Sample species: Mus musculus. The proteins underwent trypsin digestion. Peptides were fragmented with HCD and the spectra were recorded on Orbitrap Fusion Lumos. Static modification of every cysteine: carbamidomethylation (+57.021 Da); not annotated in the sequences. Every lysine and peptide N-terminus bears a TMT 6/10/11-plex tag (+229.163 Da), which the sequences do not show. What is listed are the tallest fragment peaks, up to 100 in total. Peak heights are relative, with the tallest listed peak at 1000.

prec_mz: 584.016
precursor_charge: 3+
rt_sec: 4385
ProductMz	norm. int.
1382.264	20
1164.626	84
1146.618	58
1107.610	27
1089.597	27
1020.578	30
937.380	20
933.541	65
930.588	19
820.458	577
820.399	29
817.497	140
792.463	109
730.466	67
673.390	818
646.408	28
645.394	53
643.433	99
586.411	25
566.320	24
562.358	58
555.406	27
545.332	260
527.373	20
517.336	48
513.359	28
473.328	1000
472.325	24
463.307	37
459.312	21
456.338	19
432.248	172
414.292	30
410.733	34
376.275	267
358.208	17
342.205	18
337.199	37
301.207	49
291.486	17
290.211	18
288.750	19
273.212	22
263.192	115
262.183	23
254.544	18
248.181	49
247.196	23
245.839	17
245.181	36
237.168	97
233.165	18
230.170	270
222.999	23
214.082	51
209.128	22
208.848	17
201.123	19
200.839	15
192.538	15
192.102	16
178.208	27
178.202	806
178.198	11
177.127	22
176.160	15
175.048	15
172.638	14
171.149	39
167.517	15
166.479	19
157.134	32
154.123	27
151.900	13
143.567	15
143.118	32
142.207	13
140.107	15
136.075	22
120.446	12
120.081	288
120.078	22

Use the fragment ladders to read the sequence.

The precursor has m/z 584.016 and charge 3+, which gives a neutral mass of 1749.026 Da.

y ladder (C-terminus first), start = water + proton (19.018):
y1 376.275: +357.257 = K(+229.16)
y2 473.328: +97.053 = P
y3 586.411: +113.083 = L/I
y4 643.433: +57.022 = G
y5 730.466: +87.033 = S
y6 817.497: +87.031 = S
y7 930.588: +113.091 = L/I
Remaining mass between the last y ion and MH+: 819.45 = a stretch that the mass alone does not identify

With a proton (1.007) as the starting point, the b ladder from the N-terminus reads:
b1 301.207: +300.200 = A with the terminal +229.16
b2 432.248: +131.041 = M
b3 545.332: +113.084 = L/I
b4 673.390: +128.058 = Q
b5 820.458: +147.068 = F
b6 933.541: +113.083 = L/I
b7 1020.578: +87.037 = S
b8 1107.610: +87.032 = S
b9 1164.626: +57.016 = G
Remaining mass between the last b ion and MH+ - H2O: 567.40 = a stretch that the mass alone does not identify

matched_peptide = AMLQFISSGLPK; calculated_mass = 1749.026 Da. The masses do not tell L from I, so that choice is not read from the ladders.

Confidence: very strong, 99%
Fragment annotation: 376.28 (y1), 473.33 (y2), 237.17 (y2^2), 586.41 (y3), 643.43 (y4), 730.47 (y5), 817.50 (y6), 930.59 (y7), 301.21 (b1), 432.25 (b2), 545.33 (b3), 673.39 (b4), 820.46 (b5), 933.54 (b6), 1020.58 (b7), 1107.61 (b8), 1164.63 (b9), 1089.60 (b8-H2O), 1146.62 (b9-H2O), 273.21 (a1), 517.34 (a3), 645.39 (a4), 792.46 (a5), 201.12 (IS internal), 120.08 (imm(F)), 230.17 (intact tag)